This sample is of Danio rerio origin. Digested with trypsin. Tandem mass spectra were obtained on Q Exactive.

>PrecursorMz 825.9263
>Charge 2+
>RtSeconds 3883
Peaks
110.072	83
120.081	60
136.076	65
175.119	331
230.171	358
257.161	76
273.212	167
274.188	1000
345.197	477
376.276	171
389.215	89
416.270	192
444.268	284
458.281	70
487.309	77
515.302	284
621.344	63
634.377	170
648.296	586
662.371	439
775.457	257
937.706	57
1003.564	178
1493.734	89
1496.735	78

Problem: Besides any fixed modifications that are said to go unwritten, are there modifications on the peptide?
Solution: Yes: a TMT 6/10/11-plex tag on the N-terminus.

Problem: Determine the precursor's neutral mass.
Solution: 1649.838 Da = 2 × (m/z − 1.00728).

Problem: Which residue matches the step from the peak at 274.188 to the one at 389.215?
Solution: Taking the difference yields 115.027, in agreement with aspartate (D), residue mass 115.027.

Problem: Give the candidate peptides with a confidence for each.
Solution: [TMT6plex]-DVAFLIDGSDDVR (confidence 0.99)

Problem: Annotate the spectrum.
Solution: imm F (120.081), y1 (175.119), cleaved tag (230.171), y2-NH3 (257.161), y2 (274.188), b1 (345.197), y3 (389.215), a2 (416.270), b2 (444.268), a3 (487.309), b3 (515.302), a4 (634.377), y6 (648.296), b4 (662.371), b5 (775.457), b7 (1003.564)

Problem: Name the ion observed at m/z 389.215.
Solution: At m/z 389.215 the ion is y3, which denotes the last 3 residues (DVR), charge 1+.

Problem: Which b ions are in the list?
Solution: b1, b2, b3, b4, b5 and b7.

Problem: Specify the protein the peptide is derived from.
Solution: Uncharacterized protein col6a3 isoform X1 (col6a3, A0AC58GGD6), residues 640 to 652.